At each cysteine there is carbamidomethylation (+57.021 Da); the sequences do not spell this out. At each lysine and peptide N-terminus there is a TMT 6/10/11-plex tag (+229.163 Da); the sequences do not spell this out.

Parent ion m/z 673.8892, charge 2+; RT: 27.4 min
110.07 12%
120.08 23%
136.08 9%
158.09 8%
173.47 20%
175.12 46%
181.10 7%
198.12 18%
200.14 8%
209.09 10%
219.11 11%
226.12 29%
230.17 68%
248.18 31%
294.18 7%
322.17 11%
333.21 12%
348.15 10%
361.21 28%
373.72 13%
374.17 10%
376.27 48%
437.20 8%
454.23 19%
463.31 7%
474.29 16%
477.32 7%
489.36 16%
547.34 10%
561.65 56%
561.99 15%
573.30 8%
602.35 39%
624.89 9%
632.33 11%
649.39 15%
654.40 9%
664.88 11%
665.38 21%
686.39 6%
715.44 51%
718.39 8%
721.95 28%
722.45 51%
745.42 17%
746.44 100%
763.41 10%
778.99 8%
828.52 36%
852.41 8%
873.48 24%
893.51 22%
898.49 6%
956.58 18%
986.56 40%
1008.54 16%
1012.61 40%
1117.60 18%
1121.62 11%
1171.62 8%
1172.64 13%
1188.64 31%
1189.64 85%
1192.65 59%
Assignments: 175.12 (y1), 632.33 (y5), 745.42 (y6), 873.48 (y7), 986.56 (y8), 361.21 (b1), 474.29 (b2), 602.35 (b3), 715.44 (b4), 828.52 (b5), 956.58 (b6), 1172.64 (b8), 158.09 (y1-NH3), 374.17 (y3-NH3), 333.21 (a1), 664.88 (prec-H2O 2+), 665.38 (prec-NH3 2+), 230.17 (cleaved tag)
Shortlist: {"MLQLLQSER": 0.90}
Molecular formula: C55[13C]4H104N15[15N]O17S | Calculated mass: 1345.7591 Da | Matched intensity: 33% | Bond coverage: 7 of 8 | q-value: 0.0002 | From protein: Mediator of RNA polymerase II transcription subunit 31 (CTHT_0015060, G0S1W4) | Taxon: Chaetomium thermophilum | Observed mass: 1345.764 Da

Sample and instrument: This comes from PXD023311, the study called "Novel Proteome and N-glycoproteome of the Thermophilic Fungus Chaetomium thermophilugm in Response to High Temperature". Source species: Thermochaetoides thermophila. The sample: strain: CGMCC 3.17990; material: mycelium; medium: CCM medium; time: 3 days growth; temperature: 30, 50 and 55 °C mixed in one TMT set; fraction: 3. enzyme=trypsin. The mass spectrometer used was Q Exactive Plus, with HCD as the fragmentation method.